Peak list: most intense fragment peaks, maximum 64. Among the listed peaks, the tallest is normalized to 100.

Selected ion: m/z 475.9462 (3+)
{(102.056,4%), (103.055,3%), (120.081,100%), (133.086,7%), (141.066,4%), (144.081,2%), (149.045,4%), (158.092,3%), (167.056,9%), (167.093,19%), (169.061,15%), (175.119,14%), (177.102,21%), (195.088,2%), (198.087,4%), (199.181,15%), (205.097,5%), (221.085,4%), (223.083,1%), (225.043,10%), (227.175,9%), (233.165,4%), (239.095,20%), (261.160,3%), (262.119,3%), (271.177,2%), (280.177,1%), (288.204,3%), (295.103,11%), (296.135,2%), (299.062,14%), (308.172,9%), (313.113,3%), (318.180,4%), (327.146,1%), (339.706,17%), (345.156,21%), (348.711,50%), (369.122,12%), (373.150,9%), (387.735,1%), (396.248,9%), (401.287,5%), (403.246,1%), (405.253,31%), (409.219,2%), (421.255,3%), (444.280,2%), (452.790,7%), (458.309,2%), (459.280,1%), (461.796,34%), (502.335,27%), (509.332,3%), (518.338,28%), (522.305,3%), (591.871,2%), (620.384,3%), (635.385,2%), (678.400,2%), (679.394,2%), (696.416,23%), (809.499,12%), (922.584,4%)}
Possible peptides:
#1 EGGFLLLH[Carbamidomethyl]TLLR [more likely than not, 75%]
Precursor neutral mass: 1424.817 Da
Peaks accounted for:
y1: 175.119
y2: 288.204
y3: 401.287
y4: 502.335
y5: 696.416
y5^2: 348.711
y6: 809.499
y6^2: 405.253
y7: 922.584
y7^2: 461.796
y8^2: 518.338
y9^2: 591.871
y10^2: 620.384
y1-NH3: 158.092
y2-NH3: 271.177
y5-H2O: 678.400
y5-NH3: 679.394
y5-H2O^2: 339.706
y6-H2O^2: 396.248
y7-H2O^2: 452.790
y8-H2O^2: 509.332
b2-H2O: 169.061
b4-H2O: 373.150
a1: 102.056
internal GF-CO: 177.102
internal LL-CO: 199.181
internal GF: 205.097
internal LL: 227.175
internal FL-CO: 233.165
internal FL: 261.160
internal GGF: 262.119
internal LH[Carbamidomethyl]-CO: 280.177
internal H[Carbamidomethyl]T: 296.135
internal LH[Carbamidomethyl]: 308.172
internal GFL: 318.180
internal LH[Carbamidomethyl]T: 409.219
internal LLH[Carbamidomethyl]: 421.255
internal LLH[Carbamidomethyl]T: 522.305
immonium F: 120.081

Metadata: The sample was obtained from Homo sapiens. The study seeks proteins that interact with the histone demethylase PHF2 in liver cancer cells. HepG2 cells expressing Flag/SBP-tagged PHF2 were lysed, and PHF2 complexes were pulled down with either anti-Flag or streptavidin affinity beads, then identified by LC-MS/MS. Sample conditions: strain: HepG2; material: cells; genotype: overexpression of Flag/SBP-tagged PHF2; extract: anti-Flag affinity pull-down; treatment: bait: Flag/SBP-PHF2. Enzymatic digestion was performed using trypsin. The instrument in this experiment was Q Exactive; ions were fragmented by HCD.